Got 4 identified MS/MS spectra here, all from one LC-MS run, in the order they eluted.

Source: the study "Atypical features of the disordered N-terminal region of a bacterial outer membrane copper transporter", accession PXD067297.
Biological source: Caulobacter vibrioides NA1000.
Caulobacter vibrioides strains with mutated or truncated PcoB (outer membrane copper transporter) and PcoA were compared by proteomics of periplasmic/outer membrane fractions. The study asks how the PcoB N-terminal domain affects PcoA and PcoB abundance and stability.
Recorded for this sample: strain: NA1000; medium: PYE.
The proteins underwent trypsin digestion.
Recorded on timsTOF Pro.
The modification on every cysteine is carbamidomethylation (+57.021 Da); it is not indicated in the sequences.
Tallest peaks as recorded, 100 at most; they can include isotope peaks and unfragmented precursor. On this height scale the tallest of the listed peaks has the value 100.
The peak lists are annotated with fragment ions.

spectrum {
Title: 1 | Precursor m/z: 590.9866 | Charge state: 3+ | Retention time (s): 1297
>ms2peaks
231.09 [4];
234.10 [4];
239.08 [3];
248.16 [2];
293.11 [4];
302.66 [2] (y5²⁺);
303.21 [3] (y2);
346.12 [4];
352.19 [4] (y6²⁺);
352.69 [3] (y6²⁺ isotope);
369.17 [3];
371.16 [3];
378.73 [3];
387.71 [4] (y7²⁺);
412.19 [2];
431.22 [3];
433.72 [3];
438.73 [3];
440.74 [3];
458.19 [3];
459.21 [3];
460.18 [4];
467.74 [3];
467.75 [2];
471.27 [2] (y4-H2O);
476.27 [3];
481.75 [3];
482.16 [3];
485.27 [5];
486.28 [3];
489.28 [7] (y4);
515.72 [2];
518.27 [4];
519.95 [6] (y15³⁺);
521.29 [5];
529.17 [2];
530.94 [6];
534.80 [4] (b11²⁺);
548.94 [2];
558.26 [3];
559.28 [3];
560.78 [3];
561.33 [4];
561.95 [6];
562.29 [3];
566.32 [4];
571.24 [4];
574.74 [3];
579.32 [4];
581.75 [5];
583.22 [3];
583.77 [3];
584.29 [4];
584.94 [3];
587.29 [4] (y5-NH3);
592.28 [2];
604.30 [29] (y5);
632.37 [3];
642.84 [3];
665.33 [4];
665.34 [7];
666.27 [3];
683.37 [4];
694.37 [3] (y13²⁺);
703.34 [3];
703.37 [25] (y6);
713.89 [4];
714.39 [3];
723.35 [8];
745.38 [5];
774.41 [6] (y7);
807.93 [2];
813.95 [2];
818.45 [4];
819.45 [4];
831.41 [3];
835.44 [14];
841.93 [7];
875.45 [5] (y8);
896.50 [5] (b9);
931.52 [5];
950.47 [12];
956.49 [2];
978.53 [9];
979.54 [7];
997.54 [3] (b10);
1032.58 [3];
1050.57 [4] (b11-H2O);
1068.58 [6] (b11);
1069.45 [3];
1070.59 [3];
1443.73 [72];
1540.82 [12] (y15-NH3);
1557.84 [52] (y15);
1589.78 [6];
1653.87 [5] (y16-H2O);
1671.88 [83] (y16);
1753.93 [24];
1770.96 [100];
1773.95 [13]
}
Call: VNLGLRGGETAVDGEKR
Posterior probability: 99%
Runners-up: none in contention
Molecular formula: C73H127N25O26
Share of listed intensity explained: 36%
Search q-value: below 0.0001
Protein: TonB-dependent receptor (CCNA_03023, A0A0H3CAJ6)
Stretches of unproven order: L3-G4, L5-E9, G14-E15, K16-R17
Probably mixed in: TEDLGGSQFAR (2+, m/z 590.78): b3 346.12, y6 665.34, y8 835.44, y9 950.47

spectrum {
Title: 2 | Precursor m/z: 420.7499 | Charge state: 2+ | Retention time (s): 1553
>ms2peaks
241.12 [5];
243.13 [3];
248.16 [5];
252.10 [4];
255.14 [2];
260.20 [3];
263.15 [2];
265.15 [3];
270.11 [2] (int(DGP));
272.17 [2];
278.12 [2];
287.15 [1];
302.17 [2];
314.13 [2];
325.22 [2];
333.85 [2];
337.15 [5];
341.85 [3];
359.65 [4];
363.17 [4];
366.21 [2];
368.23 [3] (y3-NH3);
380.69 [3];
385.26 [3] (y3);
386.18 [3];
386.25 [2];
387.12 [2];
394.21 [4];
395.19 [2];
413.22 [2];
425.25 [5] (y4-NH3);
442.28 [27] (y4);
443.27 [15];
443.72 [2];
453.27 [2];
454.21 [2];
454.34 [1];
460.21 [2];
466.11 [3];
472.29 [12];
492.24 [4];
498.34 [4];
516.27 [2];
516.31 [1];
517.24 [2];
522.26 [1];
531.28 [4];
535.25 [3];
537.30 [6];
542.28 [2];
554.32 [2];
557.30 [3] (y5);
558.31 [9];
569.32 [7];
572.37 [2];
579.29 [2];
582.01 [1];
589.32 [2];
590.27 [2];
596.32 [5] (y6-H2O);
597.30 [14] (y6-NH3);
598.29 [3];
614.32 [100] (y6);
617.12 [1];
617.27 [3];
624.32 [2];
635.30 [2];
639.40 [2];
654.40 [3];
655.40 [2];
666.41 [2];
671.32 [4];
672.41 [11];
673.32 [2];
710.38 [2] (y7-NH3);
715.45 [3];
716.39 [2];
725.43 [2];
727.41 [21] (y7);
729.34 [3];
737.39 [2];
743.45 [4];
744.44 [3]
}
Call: LIGDGPLR
Posterior probability: 99%
Runners-up: none in contention
Molecular formula: C37H65N11O11
Share of listed intensity explained: 45%
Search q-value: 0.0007
Protein: Type II secretion system protein N (CCNA_00182, A0A0H3C3Z1)
Stretches of unproven order: P6-R8

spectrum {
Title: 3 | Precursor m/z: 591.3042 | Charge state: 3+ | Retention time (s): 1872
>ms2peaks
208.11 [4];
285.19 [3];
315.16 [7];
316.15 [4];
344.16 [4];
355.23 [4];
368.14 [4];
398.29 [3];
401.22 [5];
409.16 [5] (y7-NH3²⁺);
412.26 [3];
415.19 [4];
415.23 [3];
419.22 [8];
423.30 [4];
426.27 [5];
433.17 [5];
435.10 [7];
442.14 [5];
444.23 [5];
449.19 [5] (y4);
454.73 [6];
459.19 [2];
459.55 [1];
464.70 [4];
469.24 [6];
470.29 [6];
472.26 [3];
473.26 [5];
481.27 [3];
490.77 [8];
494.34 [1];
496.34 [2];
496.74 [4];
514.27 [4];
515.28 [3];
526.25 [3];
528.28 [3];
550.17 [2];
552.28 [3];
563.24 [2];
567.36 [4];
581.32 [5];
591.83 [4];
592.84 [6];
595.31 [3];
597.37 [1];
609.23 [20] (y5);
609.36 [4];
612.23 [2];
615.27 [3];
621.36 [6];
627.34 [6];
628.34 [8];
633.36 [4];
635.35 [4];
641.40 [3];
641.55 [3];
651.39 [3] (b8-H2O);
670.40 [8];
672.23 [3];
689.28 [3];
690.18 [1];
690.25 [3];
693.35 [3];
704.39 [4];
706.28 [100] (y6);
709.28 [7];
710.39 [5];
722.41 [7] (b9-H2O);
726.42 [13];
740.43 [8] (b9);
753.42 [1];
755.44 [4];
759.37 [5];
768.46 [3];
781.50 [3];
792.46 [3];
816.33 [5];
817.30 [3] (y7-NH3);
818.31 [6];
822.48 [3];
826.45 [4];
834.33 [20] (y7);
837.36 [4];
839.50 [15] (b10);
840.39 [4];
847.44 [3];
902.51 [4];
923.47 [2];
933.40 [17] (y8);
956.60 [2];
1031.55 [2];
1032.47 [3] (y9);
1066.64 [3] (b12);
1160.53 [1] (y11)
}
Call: VLIAAGSGAVVQPCGGCR
Posterior probability: 90%
Runners-up: none in contention
Molecular formula: C73H126N24O23S2
Share of listed intensity explained: 39%
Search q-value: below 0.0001
Protein: Cytidine deaminase (CCNA_03107, A0A0H3CBF2)
Stretches of unproven order: V1-S7, G8-A9, G15-R18

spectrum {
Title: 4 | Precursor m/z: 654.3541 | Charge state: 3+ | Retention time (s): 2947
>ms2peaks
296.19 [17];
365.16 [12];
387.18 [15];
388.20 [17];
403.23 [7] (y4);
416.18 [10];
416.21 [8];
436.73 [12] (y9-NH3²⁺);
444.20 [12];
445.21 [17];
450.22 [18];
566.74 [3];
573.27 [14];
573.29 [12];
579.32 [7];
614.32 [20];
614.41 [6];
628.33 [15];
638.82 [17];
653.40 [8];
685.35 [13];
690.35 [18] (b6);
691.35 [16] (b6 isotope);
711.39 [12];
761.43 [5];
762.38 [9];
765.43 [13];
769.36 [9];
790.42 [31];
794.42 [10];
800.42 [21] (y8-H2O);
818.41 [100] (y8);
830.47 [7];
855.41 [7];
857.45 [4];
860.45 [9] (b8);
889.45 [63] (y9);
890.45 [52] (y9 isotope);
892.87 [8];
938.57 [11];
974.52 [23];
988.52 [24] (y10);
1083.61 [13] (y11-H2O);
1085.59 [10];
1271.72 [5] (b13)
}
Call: VFVTDQVAIVAGATWGQAK
Posterior probability: 90%
Runners-up: none in contention
Molecular formula: C90H141N23O26
Share of listed intensity explained: 46%
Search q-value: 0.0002
Protein: TonB dependent receptor (CCNA_03615, A0A0H3CDK2)
Stretches of unproven order: V1-Q6, V7-A8, G12-A13, T14-W15, G16-K19